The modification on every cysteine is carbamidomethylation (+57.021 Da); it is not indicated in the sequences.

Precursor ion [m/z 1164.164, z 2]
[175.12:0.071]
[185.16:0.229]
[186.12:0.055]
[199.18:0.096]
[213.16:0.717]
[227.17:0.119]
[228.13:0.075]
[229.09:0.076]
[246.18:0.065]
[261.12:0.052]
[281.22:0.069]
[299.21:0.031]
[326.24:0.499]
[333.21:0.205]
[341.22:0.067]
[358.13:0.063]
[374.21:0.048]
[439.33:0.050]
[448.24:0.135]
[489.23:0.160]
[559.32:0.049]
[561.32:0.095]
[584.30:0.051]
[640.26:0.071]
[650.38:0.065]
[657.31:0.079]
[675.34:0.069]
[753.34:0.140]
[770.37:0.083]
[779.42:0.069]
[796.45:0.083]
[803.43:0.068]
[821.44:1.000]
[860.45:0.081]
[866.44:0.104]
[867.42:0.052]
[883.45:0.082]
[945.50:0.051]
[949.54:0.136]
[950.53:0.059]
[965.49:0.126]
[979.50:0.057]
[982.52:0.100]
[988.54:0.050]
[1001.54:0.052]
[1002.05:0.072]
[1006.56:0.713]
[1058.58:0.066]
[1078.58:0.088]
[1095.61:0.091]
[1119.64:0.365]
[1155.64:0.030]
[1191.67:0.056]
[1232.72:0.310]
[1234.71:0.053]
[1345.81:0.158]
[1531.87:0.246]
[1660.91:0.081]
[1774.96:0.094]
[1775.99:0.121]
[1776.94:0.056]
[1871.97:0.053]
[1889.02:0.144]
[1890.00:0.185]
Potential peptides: {"VLLLNNEGEILIGKPYLDSVK": "99%"}
Mods: none
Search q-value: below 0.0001
Source protein: Large ribosomal subunit protein bL21c (rpl21, A0T0G3)
Protein positions: 39-59
Taxon: Phaeodactylum tricornutum
Stretches of unproven order: V1-L2, G8-E9, P15-Y16, V20-K21
Fragment assignments:
mz,ion
246.18,y2
333.21,y3
448.24,y4
561.32,y5
821.44,y7
949.54,y8
1006.56,y9
1119.64,y10
1232.72,y11
1345.81,y12
1531.87,y14
1660.91,y15
1774.96,y16
1001.54,y18++
213.16,b2
326.24,b3
439.33,b4
796.45,b7
982.52,b9
1095.61,b10
803.43,y7-H2O
988.54,y9-H2O
1871.97,y17-NH3
650.38,b6-NH3
779.42,b7-NH3
965.49,b9-NH3
1078.58,b10-NH3
1191.67,b11-NH3
185.16,a2
186.12,GK internal
199.18,LL-CO internal
227.17,LL internal
228.13,LN internal
229.09,NN internal
261.12,PY internal
299.21,IGK internal
341.22,LLN internal
358.13,NNE internal
374.21,PYL internal
489.23,PYLD internal
1002.05,y18++ isotope

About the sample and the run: Biological source: Phaeodactylum tricornutum. Cleavage enzyme: trypsin. The spectra were recorded on Q Exactive Plus.